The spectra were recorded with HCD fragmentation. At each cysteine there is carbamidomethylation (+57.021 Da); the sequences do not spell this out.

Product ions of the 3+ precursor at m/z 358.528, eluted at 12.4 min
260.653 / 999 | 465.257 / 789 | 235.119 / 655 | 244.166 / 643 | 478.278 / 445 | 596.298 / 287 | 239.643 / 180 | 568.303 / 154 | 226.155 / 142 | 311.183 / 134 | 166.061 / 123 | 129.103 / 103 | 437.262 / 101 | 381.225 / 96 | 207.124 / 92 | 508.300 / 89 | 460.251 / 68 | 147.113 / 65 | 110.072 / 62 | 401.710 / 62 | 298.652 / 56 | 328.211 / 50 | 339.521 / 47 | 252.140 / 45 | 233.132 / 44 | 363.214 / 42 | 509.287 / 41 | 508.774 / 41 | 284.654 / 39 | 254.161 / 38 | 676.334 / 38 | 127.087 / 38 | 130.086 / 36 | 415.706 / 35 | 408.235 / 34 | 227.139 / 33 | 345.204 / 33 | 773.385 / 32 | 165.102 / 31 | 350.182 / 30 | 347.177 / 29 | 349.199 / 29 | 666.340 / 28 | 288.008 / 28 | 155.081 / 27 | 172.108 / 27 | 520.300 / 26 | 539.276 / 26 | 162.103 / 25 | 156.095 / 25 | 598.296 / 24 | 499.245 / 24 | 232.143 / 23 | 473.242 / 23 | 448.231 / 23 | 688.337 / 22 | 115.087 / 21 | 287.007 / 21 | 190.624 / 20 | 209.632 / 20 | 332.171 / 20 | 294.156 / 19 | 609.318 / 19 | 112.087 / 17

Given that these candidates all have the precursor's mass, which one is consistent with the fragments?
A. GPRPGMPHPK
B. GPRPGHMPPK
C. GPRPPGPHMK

A, peptide GPRPGMPHPK. Matched ions (b and y): 19 for A, 13 for B and 8 for C.

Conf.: 99%
Matched peaks:
ion	m/z
immonium H	110.072
immonium R-NH3	112.087
a2	127.087
y1-H2O	129.103
y1-NH3	130.086
y1	147.113
b2	155.081
b3²⁺	156.095
internal-PH-CO	207.124
y2-H2O	226.155
y2-NH3	227.139
b5²⁺	233.132
internal-PH	235.119
y4²⁺	239.643
y2	244.166
internal-PR	254.161
b3-NH3	294.156
b6²⁺	298.652
b3	311.183
internal-PHP	332.171
y9³⁺	339.521
b7²⁺	347.177
y3-H2O	363.214
y3	381.225
b4	408.235
b8²⁺	415.706
a5	437.262
b5-NH3	448.231
y8²⁺	460.251
b5	465.257
y4	478.278
y9²⁺	508.774
internal-PRPGM	539.276
a6	568.303
b6	596.298
y5	609.318
y6	666.340